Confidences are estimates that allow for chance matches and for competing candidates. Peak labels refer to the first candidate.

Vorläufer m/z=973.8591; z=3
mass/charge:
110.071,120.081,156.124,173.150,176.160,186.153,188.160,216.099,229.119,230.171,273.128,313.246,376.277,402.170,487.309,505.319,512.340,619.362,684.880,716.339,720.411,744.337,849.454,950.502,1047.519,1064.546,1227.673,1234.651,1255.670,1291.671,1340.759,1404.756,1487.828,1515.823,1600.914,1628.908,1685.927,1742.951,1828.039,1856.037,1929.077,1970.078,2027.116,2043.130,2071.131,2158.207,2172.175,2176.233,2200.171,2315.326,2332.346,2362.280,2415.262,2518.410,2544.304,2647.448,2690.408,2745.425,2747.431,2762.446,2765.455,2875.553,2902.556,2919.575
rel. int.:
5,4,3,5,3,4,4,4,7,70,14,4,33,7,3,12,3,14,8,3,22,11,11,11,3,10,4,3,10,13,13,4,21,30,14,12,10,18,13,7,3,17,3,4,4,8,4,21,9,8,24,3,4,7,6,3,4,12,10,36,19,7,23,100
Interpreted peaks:
376.28  y1+ +K[+229.1629]
505.32  y2+ +E
619.36  y3+ +N
720.41  y4+ +T
849.45  y5+ +E
950.50  y6+ +T
1064.55  y7+ +N
1234.65  y9+ +GL
1291.67  y10+ +G
1404.76  y11+ +I
2176.23  y16+
2332.35  y17+ +R
2518.41  y19+ +AD
2647.45  y20+ +E
273.13  b2+ +[+42.0106]-MV
402.17  b3+ +E
744.34  b6+ +ADR
1255.67  b9+ +PGK[+229.1629]
684.88  b10++ +L
1515.82  b11+ +F
1628.91  b12+ +I
1685.93  b13+ +G
1742.95  b14+ +G
1856.04  b15+ +L
1970.08  b16+ +N
2071.13  b17+ +T
2200.17  b18+ +E
2415.26  b20+ +TN
2544.30  b21+ +E
487.31  y2-H2O+
1047.52  y7-NH3+
2315.33  y17-NH3+
716.34  a6+
1227.67  a9+
1487.83  a11+
1600.91  a12+
1828.04  a15+
2043.13  a17+
2172.18  a18+
2919.58  prec+
216.10  internal-NT
229.12  internal-VE
512.34  internal-PGK[+229.1629]
120.08  immonium F
230.17  whole tag
Best match: [+42.0106]-MVEADRPGK[+229.1629]LFIGGLNTETNEK[+229.1629]
How sure: 99%
PTMs: acetylation on the N-terminus, a TMT 6/10/11-plex tag on K9 and a TMT 6/10/11-plex tag on K22
Calculated monoisotopic mass: 2918.5577 Da
Precursor mass error: -0.8 ppm
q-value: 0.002
Precursor neutral mass: 2918.555 Da
Order not fixed by the main ion series: M1-V2, A4-D5, P7-K9

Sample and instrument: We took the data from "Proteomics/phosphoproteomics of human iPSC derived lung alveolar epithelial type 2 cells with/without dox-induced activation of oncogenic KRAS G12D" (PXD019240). Taxon: Homo sapiens. The sample: strain: iPSC line with NKX2-1 GFP and SFTPC tdTomato reporters; material: iPSC-derived alveolar epithelial type 2 cells; genotype: doxycycline-inducible KRAS G12D in AAVS1; extract: whole proteome; tmt mix: doxycycline vs vehicle. Proteins were digested with trypsin. Acquisition was done on Q Exactive HF-X. Note that fragments of known charge are reported as if singly charged.